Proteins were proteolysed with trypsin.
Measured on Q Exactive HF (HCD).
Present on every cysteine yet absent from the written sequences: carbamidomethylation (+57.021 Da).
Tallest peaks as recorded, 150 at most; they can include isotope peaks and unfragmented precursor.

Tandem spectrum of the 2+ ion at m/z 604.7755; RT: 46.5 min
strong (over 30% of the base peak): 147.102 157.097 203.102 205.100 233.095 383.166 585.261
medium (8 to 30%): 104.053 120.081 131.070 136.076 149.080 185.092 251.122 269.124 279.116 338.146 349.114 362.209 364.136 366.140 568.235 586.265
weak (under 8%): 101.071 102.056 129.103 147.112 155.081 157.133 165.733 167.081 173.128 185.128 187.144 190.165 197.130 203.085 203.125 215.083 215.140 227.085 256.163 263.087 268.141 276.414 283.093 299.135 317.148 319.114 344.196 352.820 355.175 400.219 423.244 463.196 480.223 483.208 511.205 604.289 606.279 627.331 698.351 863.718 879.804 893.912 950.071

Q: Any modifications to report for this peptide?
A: No modifications to list.

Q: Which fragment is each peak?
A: {"203.102": "y2", "317.148": "y3", "585.261": "y6", "698.351": "y7", "233.095": "b2", "364.136": "b3", "511.205": "b4", "185.092": "y2-H2O", "299.135": "y3-H2O", "568.235": "y6-NH3", "215.083": "b2-H2O", "205.100": "a2", "483.208": "a4", "155.081": "internal PG", "251.122": "internal MF-CO", "263.087": "internal MM", "269.124": "internal PGN", "279.116": "internal MF", "383.166": "internal PGNN", "480.223": "internal PGNNP", "104.053": "M immonium", "120.081": "F immonium", "586.265": "y6 isotope"}

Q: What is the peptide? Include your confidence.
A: TMMFLPGNNPS
Confidence: confident

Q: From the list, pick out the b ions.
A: b2, b3 and b4.

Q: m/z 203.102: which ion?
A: m/z 203.102 = y2; the last 2 residues (PS), charge 1+.

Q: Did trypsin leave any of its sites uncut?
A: No, none.